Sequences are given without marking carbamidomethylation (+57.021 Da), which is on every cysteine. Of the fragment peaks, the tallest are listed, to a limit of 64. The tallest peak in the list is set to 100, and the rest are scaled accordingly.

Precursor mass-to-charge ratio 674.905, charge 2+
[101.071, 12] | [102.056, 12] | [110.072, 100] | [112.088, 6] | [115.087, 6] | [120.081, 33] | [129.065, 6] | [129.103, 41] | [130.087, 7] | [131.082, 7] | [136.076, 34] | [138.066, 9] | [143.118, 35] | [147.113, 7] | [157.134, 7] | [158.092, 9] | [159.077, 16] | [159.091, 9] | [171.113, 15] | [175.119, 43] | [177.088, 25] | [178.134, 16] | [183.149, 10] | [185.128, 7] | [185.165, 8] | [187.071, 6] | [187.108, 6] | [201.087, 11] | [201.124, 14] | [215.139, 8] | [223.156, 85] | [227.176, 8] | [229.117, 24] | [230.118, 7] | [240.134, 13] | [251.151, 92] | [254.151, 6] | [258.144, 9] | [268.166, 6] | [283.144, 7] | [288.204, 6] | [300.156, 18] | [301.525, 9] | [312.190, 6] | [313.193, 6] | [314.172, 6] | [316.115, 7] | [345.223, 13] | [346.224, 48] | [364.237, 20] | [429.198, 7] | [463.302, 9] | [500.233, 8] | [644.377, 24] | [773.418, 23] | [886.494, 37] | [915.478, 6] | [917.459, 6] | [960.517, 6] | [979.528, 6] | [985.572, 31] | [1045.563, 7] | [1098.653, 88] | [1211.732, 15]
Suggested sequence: HLLVLEGLEAVR
Confidence: 0.99
PTMs: none
Molecular formula: C61H105N17O17
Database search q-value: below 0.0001
Measured neutral mass: 1347.795 Da
Interpreted peaks:
175.119 → y1+
345.223 → y3+
644.377 → y6+
773.418 → y7+
886.494 → y8+
985.572 → y9+
1098.653 → y10+
1211.732 → y11+
251.151 → b2+
364.237 → b3+
463.302 → b4+
158.092 → y1-NH3+
314.172 → y6-NH3++
346.224 → b3-H2O+
223.156 → a2+
143.118 → internal GL-CO
159.077 → internal EG-CO
171.113 → internal GL
187.071 → internal EG
201.087 → internal EA
227.176 → internal LL
300.156 → internal LEG
429.198 → internal EGLE
102.056 → imm. E
110.072 → imm. H
112.088 → imm. R-NH3

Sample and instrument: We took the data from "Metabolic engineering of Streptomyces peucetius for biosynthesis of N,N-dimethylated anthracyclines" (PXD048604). The sample was sourced from Streptomyces peucetius subsp. caesius. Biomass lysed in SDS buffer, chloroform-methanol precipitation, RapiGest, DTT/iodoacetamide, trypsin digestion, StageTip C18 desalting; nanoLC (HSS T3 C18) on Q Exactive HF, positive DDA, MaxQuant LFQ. Peptides were generated by digestion with trypsin. Setup: Q Exactive HF, HCD.